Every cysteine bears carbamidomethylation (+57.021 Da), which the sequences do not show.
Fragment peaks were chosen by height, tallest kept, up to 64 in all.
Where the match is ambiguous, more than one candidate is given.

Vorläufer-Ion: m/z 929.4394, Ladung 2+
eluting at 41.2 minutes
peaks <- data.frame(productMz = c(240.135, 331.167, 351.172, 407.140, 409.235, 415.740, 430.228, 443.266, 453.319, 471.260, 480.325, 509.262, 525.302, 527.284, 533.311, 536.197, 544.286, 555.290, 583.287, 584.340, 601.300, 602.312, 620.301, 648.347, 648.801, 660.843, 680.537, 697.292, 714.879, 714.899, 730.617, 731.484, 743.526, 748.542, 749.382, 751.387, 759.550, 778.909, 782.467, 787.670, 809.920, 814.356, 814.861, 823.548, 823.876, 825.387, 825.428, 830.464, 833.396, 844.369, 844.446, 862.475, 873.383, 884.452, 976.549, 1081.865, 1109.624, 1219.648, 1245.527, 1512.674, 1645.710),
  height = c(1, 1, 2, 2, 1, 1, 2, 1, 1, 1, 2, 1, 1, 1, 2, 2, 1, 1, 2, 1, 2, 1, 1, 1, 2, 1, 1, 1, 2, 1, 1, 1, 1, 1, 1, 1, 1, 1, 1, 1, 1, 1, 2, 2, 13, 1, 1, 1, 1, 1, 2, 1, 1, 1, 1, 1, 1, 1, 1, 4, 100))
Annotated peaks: 407.14: y4; 480.33: b5; 536.20: y5-H2O; 601.30: int. PGLGEF; 814.36: y15-H2O++; 814.86: y15-NH3++; 873.38: y7; 1645.71: y15
Leading candidate: VIPGLGEFGDRYFGTDD
Confidence: 0.85
Elemental formula: C84H120N20O28 | Calculated mass: 1856.8581 Da | Precursor error: +3.3 ppm | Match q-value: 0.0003 | Measured neutral mass: 1856.864 Da | Order not shown by the fragments: V1-I2, P3-L5, G6-D10, R11-F13, G14-D17

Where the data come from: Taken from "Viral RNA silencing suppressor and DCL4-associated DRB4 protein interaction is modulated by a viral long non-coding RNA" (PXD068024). Biological source: Nicotiana benthamiana. Sample details: material: leaf; treatment: TurboID-EYFP-p14 (bait); extract: streptavidin enrichment of biotinylated proteins; dose: 200 µM biotin; time: 40 h post-infiltration plus 6 h biotin; method: timsTOF Pro 2, DDA. Proteins were subjected to digestion with trypsin.